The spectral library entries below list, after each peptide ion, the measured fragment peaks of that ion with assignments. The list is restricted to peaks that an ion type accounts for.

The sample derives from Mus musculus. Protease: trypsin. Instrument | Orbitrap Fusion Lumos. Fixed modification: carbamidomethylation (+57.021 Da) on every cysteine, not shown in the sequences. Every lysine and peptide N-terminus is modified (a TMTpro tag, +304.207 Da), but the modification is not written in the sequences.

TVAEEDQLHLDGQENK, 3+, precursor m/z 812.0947
* picco 110.071 int. 88 <immonium H>
* picco 223.155 int. 20 <internal LH-CO>
* picco 244.092 int. 11 <internal DQ>
* picco 251.150 int. 21 <internal LH>
* picco 305.214 int. 33 <intact tag>
* picco 406.261 int. 45 <b1>
* picco 451.319 int. 33 <y1>
* picco 505.330 int. 46 <b2>
* picco 565.362 int. 34 <y2>
* picco 576.367 int. 52 <b3>
* picco 664.344 int. 11 <b9++>
* picco 694.405 int. 19 <y3>
* picco 705.409 int. 63 <b4>
* picco 834.453 int. 21 <b5>
* picco 879.485 int. 33 <y5>
* picco 949.479 int. 79 <b6>
* picco 994.511 int. 37 <y6>
* picco 1049.542 int. 14 <a7>
* picco 1077.537 int. 100 <b7>
* picco 1107.597 int. 28 <y7>
* picco 1190.622 int. 58 <b8>
How sure: firm

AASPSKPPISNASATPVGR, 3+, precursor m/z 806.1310
* picco 175.118 int. 29 <y1>
* picco 305.213 int. 33 <intact tag>
* picco 348.255 int. 9 <a1>
* picco 376.251 int. 29 <b1>
* picco 411.234 int. 6 <y4-NH3>
* picco 428.261 int. 15 <y4>
* picco 447.288 int. 13 <b2>
* picco 534.319 int. 18 <b3>
* picco 872.458 int. 7 <y9>
* picco 959.488 int. 22 <y10>
* picco 1122.708 int. 8 <a6>
* picco 1150.705 int. 22 <b6>
* picco 1169.624 int. 22 <y12>
* picco 1266.676 int. 100 <y13>
* picco 2416.377 int. 20 <parent>
How sure: firm

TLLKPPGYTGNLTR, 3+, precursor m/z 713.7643
* picco 136.075 int. 10 <immonium Y>
* picco 155.081 int. 4 <internal PG>
* picco 175.118 int. 17 <y1>
* picco 305.214 int. 32 <intact tag>
* picco 406.261 int. 18 <b1>
* picco 491.350 int. 4 <a2>
* picco 516.245 int. 4 <internal PPGYT>
* picco 519.346 int. 12 <b2>
* picco 560.314 int. 5 <y5>
* picco 632.429 int. 11 <b3>
* picco 661.364 int. 4 <y6>
* picco 978.498 int. 27 <y9>
* picco 1057.540 int. 6 <y10-H2O>
* picco 1058.525 int. 25 <y10-NH3>
* picco 1064.731 int. 15 <b4>
* picco 1075.550 int. 100 <y10>
* picco 2139.270 int. 9 <parent>
How sure: firm

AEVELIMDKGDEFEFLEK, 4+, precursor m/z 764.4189
* picco 120.080 int. 44 <immonium F>
* picco 249.122 int. 7 <internal EF-CO>
* picco 277.117 int. 10 <internal EF>
* picco 305.213 int. 24 <intact tag>
* picco 376.250 int. 13 <b1>
* picco 451.319 int. 86 <y1>
* picco 505.293 int. 16 <b2>
* picco 562.351 int. 13 <y2-H2O>
* picco 580.361 int. 75 <y2>
* picco 604.359 int. 28 <b3>
* picco 679.376 int. 8 <internal MDK>
* picco 693.445 int. 28 <y3>
* picco 733.403 int. 100 <b4>
* picco 840.513 int. 13 <y4>
* picco 846.487 int. 82 <b5>
* picco 959.571 int. 17 <b6>
* picco 1205.636 int. 8 <b8>
* picco 1637.940 int. 17 <b9>
* picco 1809.988 int. 18 <b11>
* picco 1939.029 int. 24 <b12>
* picco 2086.098 int. 7 <b13>
* picco 2215.135 int. 14 <b14>
How sure: firm

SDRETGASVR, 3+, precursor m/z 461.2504
* picco 112.087 int. 14 <immonium R-NH3>
* picco 158.092 int. 27 <y1-NH3>
* picco 175.119 int. 100 <y1>
* picco 305.214 int. 50 <intact tag>
* picco 392.246 int. 28 <b1>
* picco 489.277 int. 16 <y5>
* picco 590.324 int. 22 <y6>
* picco 719.367 int. 19 <y7>
* picco 875.468 int. 22 <y8>
* picco 1381.735 int. 38 <parent>
How sure: firm